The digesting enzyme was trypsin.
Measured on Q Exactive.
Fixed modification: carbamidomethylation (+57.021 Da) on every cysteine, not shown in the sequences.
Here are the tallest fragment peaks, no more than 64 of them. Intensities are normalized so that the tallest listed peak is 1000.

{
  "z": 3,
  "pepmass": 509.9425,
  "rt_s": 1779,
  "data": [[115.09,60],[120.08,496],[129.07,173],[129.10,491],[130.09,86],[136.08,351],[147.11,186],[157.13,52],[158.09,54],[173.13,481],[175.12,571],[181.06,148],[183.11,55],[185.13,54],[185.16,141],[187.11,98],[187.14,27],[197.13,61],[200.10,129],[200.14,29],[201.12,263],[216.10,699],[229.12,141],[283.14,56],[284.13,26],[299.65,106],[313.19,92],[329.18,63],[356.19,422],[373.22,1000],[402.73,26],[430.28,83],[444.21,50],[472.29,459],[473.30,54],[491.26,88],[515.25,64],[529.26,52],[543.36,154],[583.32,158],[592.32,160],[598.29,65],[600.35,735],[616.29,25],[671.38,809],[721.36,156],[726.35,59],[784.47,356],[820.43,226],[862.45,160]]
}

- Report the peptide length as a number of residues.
  Residue count: 14.

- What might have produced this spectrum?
  SQLDATQLAQVPTR
Probability correct: 99%
Runners-up: nothing close

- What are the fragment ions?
  157.13 internal LA-CO | 158.09 y1-NH3 | 175.12 y1 | 185.13 internal LA | 187.11 y3 2+ | 197.13 internal VP | 200.10 internal AQ | 201.12 internal LD-CO | 216.10 b2 | 229.12 internal LD | 313.19 internal QLA | 329.18 b3 | 356.19 y3-NH3 | 373.22 y3 | 444.21 b4 | 472.29 y4 | 515.25 b5 | 583.32 y5-NH3 | 598.29 b6-H2O | 600.35 y5 | 616.29 b6 | 671.38 y6 | 726.35 b7-H2O | 784.47 y7

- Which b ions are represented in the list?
  b2, b3, b4, b5 and b6.

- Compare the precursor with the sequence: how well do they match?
  The error is +0.3 ppm relative to the theoretical m/z of 509.9424.

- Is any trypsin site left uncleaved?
  No site was missed.

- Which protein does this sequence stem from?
  Paraflagellar rod protein 1D (LMXM_08_29_1750, E9ALP8), residues 149 to 162; it is shared, with other genes numbering 1.